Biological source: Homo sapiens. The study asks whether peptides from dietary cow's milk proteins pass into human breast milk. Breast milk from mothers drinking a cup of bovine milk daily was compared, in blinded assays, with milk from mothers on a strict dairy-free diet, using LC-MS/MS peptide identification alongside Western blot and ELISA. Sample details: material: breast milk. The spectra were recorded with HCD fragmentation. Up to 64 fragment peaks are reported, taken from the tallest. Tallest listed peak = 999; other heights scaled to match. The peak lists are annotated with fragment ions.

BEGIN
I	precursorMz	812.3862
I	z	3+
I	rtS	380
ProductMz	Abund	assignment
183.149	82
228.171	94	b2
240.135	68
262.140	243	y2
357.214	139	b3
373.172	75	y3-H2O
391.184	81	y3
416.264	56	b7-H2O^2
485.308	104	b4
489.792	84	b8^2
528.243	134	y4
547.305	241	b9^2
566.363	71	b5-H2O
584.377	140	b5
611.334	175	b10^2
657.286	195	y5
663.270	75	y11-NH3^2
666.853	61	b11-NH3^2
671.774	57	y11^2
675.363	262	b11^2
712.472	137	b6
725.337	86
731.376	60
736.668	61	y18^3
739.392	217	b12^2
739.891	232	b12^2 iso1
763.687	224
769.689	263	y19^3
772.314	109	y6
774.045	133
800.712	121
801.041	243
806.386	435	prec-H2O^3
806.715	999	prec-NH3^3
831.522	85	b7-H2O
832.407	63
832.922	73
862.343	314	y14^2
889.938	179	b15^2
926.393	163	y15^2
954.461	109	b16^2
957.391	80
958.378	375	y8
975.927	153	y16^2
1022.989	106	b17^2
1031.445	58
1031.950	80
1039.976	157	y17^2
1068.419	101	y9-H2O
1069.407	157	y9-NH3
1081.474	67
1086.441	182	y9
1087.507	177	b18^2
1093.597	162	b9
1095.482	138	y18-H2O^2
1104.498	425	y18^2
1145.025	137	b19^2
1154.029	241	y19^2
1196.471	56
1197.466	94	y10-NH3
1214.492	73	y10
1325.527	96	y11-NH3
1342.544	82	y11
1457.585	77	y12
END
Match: KVEKVKHEDQQQGEDEHQ[Deamidated]DK
How sure: very high, 99%
Runners-up: -
Intensity explained: 85%
Backbone bonds with an ion: 17 of 19
Organism: Homo sapiens
Residues whose order the peaks leave open: H7-E8, G13-E14